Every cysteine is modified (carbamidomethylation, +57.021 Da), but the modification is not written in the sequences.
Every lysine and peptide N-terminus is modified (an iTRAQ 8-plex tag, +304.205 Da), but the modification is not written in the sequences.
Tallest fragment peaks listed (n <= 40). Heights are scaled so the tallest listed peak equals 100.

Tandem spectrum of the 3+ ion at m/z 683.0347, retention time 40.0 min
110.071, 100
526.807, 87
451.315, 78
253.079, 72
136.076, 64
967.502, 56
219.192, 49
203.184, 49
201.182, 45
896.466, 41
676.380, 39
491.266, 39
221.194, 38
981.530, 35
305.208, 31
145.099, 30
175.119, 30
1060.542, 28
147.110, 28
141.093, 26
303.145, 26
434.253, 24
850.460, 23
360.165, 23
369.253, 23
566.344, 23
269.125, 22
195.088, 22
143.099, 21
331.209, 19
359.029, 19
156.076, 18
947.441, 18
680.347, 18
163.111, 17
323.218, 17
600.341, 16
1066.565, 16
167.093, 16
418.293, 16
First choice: ELEYGAVPGNFDK
ID confidence: high, 99%
Modifications: only the fixed ones
Calculated mass: 2046.0883 Da
Precursor error: -3.0 ppm
Explained intensity: 32%
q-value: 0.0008
Protein: guanylate kinase (C7M84_017179, A0A3R7SKN1)
Protein positions: 154-166
Protein's organism: Penaeus vannamei
Precursor neutral mass: 2046.082 Da
Order not shown by the fragments: L2-E3, Y4-G5, P8-F11
Explained peaks: y1 at 451.315; y2 at 566.344; y6 at 981.530; y6^2 at 491.266; b1 at 434.253; b3 at 676.380; b5 at 896.466; b6 at 967.502; b7 at 1066.565; internal PGN at 269.125; Y immonium at 136.076

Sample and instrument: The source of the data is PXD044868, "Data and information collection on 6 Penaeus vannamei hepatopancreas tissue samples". Source organism: Penaeus vannamei. Protein cleavage by trypsin. The instrument in this experiment was Q Exactive HF.